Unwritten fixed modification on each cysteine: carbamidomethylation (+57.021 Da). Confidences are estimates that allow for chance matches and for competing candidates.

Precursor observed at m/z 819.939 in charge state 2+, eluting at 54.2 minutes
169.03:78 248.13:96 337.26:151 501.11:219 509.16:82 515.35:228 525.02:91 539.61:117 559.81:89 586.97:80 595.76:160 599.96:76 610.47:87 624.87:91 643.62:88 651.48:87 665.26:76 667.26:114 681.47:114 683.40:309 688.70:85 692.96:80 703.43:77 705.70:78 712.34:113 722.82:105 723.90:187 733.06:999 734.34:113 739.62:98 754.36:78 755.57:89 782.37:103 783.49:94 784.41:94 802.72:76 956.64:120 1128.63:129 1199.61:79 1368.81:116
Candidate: SSPPAATATTAPAPAVTK
Confidence: very high, 99%
Mods: none
Chemical formula: C71H119N19O25
Theoretical neutral mass: 1637.8625 Da
Bond coverage: 8 of 17
Precursor neutral mass: 1637.863 Da
Order not shown by the fragments: P3-A5, T7-A8, A11-A13, P14-V16, T17-K18
Annotation: y2 = 248.13, y5 = 515.35, y8 = 754.36, y10 = 956.64, y12 = 1128.63, y13 = 1199.61, y16^2 = 733.06, b9 = 784.41, y16-H2O^2 = 723.90, b8-H2O = 665.26, y7 or b8 = 683.40

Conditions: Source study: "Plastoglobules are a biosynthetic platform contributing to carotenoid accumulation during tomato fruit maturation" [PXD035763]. organism=Solanum lycopersicum. Plastoglobules were isolated from chloroplasts of mature green tomato fruit and chromoplasts of ripe red fruit. Their proteomes were compared to test whether chromoplast plastoglobules act as a carotenoid biosynthesis platform. Two independent biological replicates were analysed per plastid type. The sample: strain: Micro-Tom; material: fruit plastoglobules. Proteolysis: trypsin. Source instrument: Orbitrap Exploris 480. MS2 resolution: low (0.5 m/z tolerance).